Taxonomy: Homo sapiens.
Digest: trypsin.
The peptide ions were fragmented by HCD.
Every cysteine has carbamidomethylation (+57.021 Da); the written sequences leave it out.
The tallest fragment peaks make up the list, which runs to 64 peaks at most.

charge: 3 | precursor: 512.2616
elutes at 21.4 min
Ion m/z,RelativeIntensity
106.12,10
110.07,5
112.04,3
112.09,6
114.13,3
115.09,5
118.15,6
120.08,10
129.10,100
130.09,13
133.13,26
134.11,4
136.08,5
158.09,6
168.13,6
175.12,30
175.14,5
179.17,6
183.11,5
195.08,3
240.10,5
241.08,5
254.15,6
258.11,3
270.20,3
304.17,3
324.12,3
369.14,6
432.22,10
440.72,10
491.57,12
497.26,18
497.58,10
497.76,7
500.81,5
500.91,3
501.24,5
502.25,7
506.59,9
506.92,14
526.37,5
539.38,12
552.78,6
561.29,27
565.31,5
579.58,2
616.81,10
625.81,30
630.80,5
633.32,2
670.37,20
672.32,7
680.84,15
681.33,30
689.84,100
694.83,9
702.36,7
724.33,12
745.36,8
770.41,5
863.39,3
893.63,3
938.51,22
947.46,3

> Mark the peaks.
{"y1+": 175.12, "y2+": 304.17, "y3+": 432.22, "y5+": 724.33, "y6++": 440.72, "y9++": 625.81, "y10++": 689.84, "b10++": 680.84, "y1-NH3+": 158.09, "y8-H2O++": 552.78, "y9-H2O++": 616.81, "y10-NH3++": 681.33, "b10-NH3++": 672.32, "p-NH3+++": 506.59, "int(QE-H2O)": 240.10, "int(QE)": 258.11, "immonium R-NH3": 112.09, "immonium Y": 136.08, "p-NH3+++ isotope": 506.92}

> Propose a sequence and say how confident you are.
RQQELRYEQER [0.90]

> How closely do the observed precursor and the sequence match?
-1.2 ppm, based on a calculated m/z of 512.2622.

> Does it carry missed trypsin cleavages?
The enzyme failed to cut after R1 and R6, giving a count of 2.

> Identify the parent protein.
Scaffold attachment factor B1 (SAFB, Q15424), residues 696 to 706.